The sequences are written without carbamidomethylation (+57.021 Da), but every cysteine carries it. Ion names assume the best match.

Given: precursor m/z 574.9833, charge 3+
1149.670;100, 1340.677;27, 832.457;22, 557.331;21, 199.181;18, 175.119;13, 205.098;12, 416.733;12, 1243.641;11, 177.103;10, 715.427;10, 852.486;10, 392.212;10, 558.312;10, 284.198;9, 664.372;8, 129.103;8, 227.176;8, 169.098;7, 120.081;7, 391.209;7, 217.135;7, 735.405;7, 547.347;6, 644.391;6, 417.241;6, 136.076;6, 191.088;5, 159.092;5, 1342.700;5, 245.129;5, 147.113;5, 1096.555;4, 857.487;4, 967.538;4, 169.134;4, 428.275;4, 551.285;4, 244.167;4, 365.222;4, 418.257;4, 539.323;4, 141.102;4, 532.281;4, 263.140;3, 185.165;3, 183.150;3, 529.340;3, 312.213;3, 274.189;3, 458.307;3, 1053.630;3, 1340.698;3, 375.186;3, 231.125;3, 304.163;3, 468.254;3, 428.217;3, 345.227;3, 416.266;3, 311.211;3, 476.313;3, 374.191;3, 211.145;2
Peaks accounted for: 175.119 [y1 +R] | 274.189 [y2 +V] | 345.227 [y3 +A] | 458.307 [y4 +L] | 644.391 [y5 +W] | 715.427 [y6 +A] | 852.486 [y7 +H] | 1096.555 [y9 +ED] | 1340.677 [y11 +PF] | 227.176 [b2 +LL] | 284.198 [b3 +G] | 199.181 [a2] | 120.081 [imm. F] | 159.092 [imm. W]
Proposed sequence: LLGVPFEDHAWLAVR
Probability correct: 99%
Close rivals: none
PTMs: none | Chemical formula: C82H123N21O20 | Theoretical neutral mass: 1721.9253 Da | Matched intensity: 25% | Bonds covered: 11 of 14 | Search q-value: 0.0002 | From protein: Mycocyclosin synthase (SRIMR7_00425, A0ABY3YTG3) | Protein positions: 168-182 | Organism: Streptomyces rimosus | Observed mass: 1721.928 Da | Order not shown by the fragments: P5-F6, E7-D8

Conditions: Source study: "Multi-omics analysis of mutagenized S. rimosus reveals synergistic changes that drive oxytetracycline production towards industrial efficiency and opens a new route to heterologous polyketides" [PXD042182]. Material from Streptomyces rimosus subsp. rimosus was analysed. The sample: material: cells. Digestion protease: trypsin. Mass spectrometer used: Q Exactive HF. Fragment peaks have been charge-reduced to 1+ wherever their charge could be determined.